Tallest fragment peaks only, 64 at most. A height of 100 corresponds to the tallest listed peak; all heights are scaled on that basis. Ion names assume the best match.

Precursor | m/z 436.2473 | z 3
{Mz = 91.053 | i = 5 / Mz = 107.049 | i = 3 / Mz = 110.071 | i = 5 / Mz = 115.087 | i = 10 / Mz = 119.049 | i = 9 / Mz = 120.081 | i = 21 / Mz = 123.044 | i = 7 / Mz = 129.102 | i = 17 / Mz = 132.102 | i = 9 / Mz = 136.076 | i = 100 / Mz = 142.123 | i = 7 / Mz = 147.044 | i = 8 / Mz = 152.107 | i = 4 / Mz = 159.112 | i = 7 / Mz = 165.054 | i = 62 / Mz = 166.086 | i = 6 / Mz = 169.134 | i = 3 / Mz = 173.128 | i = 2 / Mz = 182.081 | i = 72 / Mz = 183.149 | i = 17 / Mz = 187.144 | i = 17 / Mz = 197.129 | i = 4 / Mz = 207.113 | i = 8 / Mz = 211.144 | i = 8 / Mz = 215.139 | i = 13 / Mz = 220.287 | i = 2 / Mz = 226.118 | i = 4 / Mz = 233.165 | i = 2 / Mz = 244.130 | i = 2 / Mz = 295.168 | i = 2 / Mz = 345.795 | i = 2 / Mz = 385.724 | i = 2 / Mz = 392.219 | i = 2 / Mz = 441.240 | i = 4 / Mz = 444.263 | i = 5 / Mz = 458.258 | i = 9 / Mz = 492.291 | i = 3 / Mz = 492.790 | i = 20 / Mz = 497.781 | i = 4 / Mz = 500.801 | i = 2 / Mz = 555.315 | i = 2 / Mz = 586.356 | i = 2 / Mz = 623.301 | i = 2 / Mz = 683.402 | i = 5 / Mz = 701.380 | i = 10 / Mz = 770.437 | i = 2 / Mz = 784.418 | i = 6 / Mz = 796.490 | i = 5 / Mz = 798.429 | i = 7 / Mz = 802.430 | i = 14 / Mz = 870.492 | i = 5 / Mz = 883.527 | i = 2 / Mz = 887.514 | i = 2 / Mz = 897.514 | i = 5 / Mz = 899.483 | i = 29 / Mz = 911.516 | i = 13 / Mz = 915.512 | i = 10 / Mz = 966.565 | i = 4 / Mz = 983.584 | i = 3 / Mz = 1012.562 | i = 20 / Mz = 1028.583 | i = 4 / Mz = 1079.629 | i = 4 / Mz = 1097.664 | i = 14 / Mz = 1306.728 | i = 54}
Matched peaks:
* 136.076 = immonium Y
* 182.081 = y1+
* 187.144 = a2+
* 197.129 = b2-H2O+
* 215.139 = b2+
* 295.168 = y2+
* 392.219 = y3+
* 441.240 = b4-NH3+
* 458.258 = b4+
* 497.781 = b9-H2O++
* 784.418 = b7-H2O+
* 802.430 = b7+
* 887.514 = a8+
* 897.514 = b8-H2O+
* 915.512 = b8+
* 1012.562 = b9+
* 1306.728 = precursor+
Sequences that fit:
1. LTDKSKELPLY (0.99)
Mods: none | Precursor error: +1.6 ppm | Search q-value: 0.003 | Protein match: Beclin-1 (BECN1, Q14457) | Taxon: Homo sapiens | Residues whose order the peaks leave open: L1-T2, D3-K4, S5-E7

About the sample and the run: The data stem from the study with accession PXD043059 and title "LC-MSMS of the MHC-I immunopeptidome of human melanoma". Sample organism: Homo sapiens. Conditions of this sample: extract: MHC class I immunoprecipitated peptides. Protease treatment was omitted before the peptides were measured. Instrument | orbitrap.